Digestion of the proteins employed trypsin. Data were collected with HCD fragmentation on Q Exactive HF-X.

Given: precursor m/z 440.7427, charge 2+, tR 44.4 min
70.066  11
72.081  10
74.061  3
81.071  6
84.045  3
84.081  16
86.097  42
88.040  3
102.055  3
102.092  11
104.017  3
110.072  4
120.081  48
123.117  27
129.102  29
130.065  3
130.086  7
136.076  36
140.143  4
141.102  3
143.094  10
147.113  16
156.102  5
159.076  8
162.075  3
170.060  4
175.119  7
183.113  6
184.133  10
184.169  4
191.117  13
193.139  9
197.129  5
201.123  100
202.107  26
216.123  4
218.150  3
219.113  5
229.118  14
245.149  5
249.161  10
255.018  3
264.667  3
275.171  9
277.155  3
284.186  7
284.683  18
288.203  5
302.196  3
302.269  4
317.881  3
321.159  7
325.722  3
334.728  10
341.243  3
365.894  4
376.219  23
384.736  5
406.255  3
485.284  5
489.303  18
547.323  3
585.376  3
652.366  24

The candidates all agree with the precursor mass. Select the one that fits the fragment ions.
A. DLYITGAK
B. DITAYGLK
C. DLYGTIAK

A, DLYITGAK.

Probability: 0.99
Annotated peaks: immonium T = 74.061, immonium K-NH3 = 84.081, immonium L/I = 86.097, a1 = 88.040, y1-H2O = 129.102, y1-NH3 = 130.086, immonium Y = 136.076, y1 = 147.113, int(TG) = 159.076, a2 = 201.123, y2 = 218.150, b2 = 229.118, int(LY-CO) = 249.161, y3 = 275.171, int(LY) = 277.155, y4 = 376.219, y5 = 489.303, y6 = 652.366